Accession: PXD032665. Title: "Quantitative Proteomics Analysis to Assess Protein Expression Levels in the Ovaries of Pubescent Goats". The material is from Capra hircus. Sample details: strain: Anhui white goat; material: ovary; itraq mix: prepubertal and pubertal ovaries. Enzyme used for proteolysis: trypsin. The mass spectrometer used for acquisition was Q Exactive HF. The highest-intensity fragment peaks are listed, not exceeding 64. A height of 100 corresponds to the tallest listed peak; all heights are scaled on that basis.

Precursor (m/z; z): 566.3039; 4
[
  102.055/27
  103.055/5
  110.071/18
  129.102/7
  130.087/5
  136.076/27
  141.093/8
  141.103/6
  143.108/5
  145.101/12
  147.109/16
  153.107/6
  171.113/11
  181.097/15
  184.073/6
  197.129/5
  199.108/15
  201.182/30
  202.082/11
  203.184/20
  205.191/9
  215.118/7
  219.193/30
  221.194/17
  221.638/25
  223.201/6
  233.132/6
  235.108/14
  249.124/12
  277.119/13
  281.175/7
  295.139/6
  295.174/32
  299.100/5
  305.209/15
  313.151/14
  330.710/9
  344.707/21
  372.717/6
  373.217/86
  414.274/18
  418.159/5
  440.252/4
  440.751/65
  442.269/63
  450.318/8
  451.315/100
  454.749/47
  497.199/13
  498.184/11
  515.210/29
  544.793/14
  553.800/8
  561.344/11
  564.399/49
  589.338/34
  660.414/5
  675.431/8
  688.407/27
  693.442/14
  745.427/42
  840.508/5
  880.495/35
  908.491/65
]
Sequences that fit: {"[+304.2054]-HFVGYPTNSDFELK[+304.2054]": "high"}
Matched intensity: 73% | Cleavages seen: 10 of 13 | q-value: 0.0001 | Measured neutral mass: 2261.186 Da | Order not shown by the fragments: P6-T7, N8-D10
Fragment ions: 102.055: imm(E); 110.071: imm(H); 136.076: imm(Y); 171.113: int. PT-CO; 181.097: int. PT-H2O; 184.073: int. NS-H2O; 199.108: int. PT; 202.082: int. NS; 221.638: b1++; 249.124: int. FE-CO; 277.119: int. FE; 295.139: int. PTN-H2O; 295.174: b2++; 305.209: cleaved tag; 313.151: int. PTN; 344.707: b3++; 373.217: b4++; 414.274: a1; 418.159: int. TNSD; 442.269: b1; 451.315: y1; 454.749: b5++; 515.210: int. PTNSD; 544.793: b7-H2O++; 553.800: b7++; 561.344: a2; 564.399: y2; 589.338: b2; 660.414: a3; 675.431: y3-H2O; 688.407: b3; 693.442: y3; 745.427: b4; 840.508: y4; 880.495: a5; 908.491: b5